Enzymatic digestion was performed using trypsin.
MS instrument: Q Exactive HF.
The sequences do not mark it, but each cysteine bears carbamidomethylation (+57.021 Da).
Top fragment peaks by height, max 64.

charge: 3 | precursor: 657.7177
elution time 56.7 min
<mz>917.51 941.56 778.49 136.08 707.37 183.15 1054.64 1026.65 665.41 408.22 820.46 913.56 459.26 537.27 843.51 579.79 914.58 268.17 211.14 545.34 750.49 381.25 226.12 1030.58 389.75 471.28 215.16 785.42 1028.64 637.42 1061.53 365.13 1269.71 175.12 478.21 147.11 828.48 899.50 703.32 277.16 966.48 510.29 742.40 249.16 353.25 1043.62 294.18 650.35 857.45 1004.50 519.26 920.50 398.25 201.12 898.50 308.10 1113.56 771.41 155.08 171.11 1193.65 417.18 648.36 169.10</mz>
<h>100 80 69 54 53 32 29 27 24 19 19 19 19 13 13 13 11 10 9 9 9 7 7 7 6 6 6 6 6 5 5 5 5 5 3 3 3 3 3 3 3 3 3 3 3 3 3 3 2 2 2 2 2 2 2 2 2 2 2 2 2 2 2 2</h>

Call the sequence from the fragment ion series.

Precursor m/z 657.7177 at 3+ works out to 1970.131 Da neutral mass.

y-ion ladder, read starting at the C-terminus, from H2O plus a proton (19.018):
y1 147.11: +128.09 = K
y2 294.18: +147.07 = F
y 408.22: +114.04 = possibly N, or G + G
y 537.27: +129.05 = E
y 650.35: +113.08 = L/I
y 707.37: +57.02 = G
y 820.46: +113.09 = L/I
y 917.51: +97.05 = P
y 1030.58: +113.07 = L/I
y 1193.65: +163.07 = Y
Last y ion to MH+: 777.49 = residues left unassigned

The b series goes from the N-terminus, and its starting value is a proton (1.007):
b2 171.11: +170.10 = possibly A + V, or G + L/I
b4 398.25: +227.14 = possibly A + R, or L/I + N, or Q + V
b 665.41: +267.16 = residues left unassigned
b 778.49: +113.08 = L/I
b 941.56: +163.07 = Y
b 1054.64: +113.08 = L/I

Partial sequence: {170.10}{227.14}{267.16}LYLPLGLE{114.04}FK. L stands for leucine or isoleucine, which have the same mass.

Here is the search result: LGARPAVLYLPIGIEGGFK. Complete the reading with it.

- LG: calculated 170.106, observed 170.10
- AR: calculated 227.138, observed 227.14
- PAV: calculated 267.158, observed 267.16
- GG: calculated 114.043, observed 114.04
Peptide mass: 1970.135 Da (calculated).

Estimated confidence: 99%
Fragment matches:
ion	m/z
immonium Y	136.08
y1	147.11
internal PA	169.10
b2	171.11
internal LP-CO	183.15
internal LP	211.14
internal PAV	268.17
y2-NH3	277.16
y2	294.18
internal PAVL	381.25
b8++	389.75
b4	398.25
y4	408.22
y9++	459.26
b9++	471.28
internal PIGIE	510.29
y5-H2O	519.26
y5	537.27
a7	637.42
y6	650.35
b7	665.41
y7	707.37
a8	750.49
b8	778.49
y8	820.46
y9-H2O	899.50
a9	913.56
y9	917.51
b9	941.56
a10	1026.65
y10	1030.58
b10	1054.64
y11	1193.65